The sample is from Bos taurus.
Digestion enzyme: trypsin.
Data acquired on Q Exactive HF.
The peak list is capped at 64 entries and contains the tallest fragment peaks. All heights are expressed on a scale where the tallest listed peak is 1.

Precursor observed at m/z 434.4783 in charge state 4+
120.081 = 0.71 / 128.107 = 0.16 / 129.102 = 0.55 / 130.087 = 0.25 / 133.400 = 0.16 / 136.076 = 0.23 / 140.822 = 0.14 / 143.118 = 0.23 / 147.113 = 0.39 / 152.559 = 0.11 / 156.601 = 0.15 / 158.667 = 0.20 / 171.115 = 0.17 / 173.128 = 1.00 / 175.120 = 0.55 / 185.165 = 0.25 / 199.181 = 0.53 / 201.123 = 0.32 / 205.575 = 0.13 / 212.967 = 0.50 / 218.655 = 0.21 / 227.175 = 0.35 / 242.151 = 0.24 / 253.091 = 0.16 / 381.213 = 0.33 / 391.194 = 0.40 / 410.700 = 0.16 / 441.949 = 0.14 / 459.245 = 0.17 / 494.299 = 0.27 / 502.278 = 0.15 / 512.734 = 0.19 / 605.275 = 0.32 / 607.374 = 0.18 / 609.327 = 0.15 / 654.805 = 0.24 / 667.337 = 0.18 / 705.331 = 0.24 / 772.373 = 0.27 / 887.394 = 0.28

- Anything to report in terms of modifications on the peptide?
  None.

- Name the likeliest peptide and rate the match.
  #1 ILVTVGQHDSPEFHR - high

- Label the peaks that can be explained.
  immonium F = 120.081, y1 = 175.120, a2 = 199.181, b2 = 227.175, y3 = 459.245, y8(2+) = 512.734, y10(2+) = 605.275, y11(2+) = 654.805, y5-H2O = 667.337, y12(2+) = 705.331, y6 = 772.373, y7 = 887.394

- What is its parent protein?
  Kynurenine formamidase (AFMID, E1BLL5), residues 249 to 263.

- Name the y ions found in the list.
  y1, y3, y6, y7, y8, y10, y11 and y12.

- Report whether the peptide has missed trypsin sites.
  None.

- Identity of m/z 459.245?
  Ion y3 is the peak at m/z 459.245: the last 3 residues (FHR), charge 1+.